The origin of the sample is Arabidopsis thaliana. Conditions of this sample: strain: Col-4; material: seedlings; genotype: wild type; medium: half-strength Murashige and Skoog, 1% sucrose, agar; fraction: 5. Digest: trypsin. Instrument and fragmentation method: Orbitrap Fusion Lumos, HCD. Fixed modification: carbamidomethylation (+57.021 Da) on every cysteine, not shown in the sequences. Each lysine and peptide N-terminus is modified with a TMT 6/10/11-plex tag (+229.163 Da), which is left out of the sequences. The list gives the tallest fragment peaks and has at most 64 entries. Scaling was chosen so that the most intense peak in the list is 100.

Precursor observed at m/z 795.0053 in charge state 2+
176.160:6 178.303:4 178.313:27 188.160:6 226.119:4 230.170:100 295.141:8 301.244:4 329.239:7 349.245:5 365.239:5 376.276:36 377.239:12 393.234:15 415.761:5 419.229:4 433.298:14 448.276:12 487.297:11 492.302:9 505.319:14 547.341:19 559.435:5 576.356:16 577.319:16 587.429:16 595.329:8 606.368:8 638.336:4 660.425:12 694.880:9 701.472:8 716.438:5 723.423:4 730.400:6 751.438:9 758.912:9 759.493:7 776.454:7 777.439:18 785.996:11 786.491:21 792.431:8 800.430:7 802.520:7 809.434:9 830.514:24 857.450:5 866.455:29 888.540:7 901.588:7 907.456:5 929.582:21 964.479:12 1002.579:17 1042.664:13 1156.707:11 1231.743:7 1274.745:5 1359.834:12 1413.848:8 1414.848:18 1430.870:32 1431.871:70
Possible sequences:
1. KNEVINGK (near certain)
Modified residues: only the fixed ones | Elemental formula: C62[13C]12H128N15[15N]3O19 | Share of listed intensity explained: 41% | Bond coverage: 7 of 7 | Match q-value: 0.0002 | Neutral mass: 1587.996 Da
Assigned peaks:
tag ion	230.170
y1	376.276
b3	830.514
b4	929.582
p-NH3++	786.491
y3	547.341
y7	1002.579
b1	587.429
y2	433.298
b5	1042.664
y4	660.425
b6	1156.707
p-H2O++	785.996
b2	701.472
y5	759.493
y6	888.540
a4	901.588
a3	802.520
a1	559.435